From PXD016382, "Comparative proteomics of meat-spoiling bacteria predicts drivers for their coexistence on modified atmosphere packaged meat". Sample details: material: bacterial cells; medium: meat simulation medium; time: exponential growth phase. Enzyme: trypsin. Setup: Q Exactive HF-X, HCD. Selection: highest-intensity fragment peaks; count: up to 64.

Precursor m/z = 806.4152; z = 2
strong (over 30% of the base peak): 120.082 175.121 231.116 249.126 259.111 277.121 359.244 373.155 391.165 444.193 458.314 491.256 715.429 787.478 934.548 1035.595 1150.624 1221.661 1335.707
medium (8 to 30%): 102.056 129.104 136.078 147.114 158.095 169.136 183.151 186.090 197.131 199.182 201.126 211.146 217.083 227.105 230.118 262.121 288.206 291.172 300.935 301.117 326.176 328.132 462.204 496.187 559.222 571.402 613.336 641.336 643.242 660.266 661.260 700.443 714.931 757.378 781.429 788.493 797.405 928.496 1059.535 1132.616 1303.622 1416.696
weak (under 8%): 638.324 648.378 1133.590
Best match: EFNADTFSELVAIR (0.99)
Modifications: none | Calculated mass: 1610.7940 Da | Matched intensity: 71% | Bonds covered: 12 of 13 | Order not shown by the fragments: E1-F2
Annotation: y1 +R = 175.12; y2 +I = 288.21; y3 +A = 359.24; y4 +V = 458.31; y5 +L = 571.40; y6 +E = 700.44; y7 +S = 787.48; y8 +F = 934.55; y9 +T = 1035.60; y10 +D = 1150.62; y11 +A = 1221.66; y12 +N = 1335.71; b2 +EF = 277.12; b3 +N = 391.17; b4 +A = 462.20; y1-17 = 158.10; y10-18 = 1132.62; y10-17 = 1133.59; b2-18 = 259.11; b3-18 = 373.16; b4-18 = 444.19; b5-18 = 559.22; b6-18 = 660.27; b6-17 = 661.26; a1 = 102.06; a2 = 249.13; precursor-18^2+ = 797.41; internal-NA = 186.09; internal-DT = 217.08; internal-FN = 262.12; internal-NAD = 301.12; Imm-F = 120.08